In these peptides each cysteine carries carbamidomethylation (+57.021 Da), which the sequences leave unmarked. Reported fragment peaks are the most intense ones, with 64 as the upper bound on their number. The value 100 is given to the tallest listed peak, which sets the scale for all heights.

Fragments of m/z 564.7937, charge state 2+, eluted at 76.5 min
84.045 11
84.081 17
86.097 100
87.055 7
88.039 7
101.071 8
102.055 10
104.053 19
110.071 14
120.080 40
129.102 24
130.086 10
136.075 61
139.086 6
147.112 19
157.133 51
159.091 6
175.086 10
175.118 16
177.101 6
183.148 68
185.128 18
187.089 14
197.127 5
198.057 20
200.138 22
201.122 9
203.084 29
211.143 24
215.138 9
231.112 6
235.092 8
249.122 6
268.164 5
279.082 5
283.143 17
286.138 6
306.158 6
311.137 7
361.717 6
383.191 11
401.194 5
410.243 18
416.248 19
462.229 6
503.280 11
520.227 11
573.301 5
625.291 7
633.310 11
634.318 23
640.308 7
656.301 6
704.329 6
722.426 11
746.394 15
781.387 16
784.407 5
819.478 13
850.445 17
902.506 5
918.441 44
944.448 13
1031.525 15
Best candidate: AIYFMSPTAK
Confidence: highly likely
Mods: none | Elemental formula: C53H81N11O14S | Calculated mass: 1127.5685 Da | Error: +3.8 ppm | Share of listed intensity explained: 46% | Order not fixed by the main ion series: A1-I2, P7-A9
What each peak is:
ion	m/z
K-NH3 immonium	84.081
L/I immonium	86.097
M immonium	104.053
F immonium	120.080
y1-H2O	129.102
y1-NH3	130.086
Y immonium	136.075
y1	147.112
a2	157.133
b2	185.128
y2-H2O	200.138
y2-NH3	201.122
internal-SPT	286.138
y4	416.248
y5	503.280
y6	634.318
y7	781.387
y8	944.448

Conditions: Sample: Sparus aurata. Sample details: material: skin mucus; treatment: hypoxia. Protease for the digest: trypsin. Data acquired on Q Exactive.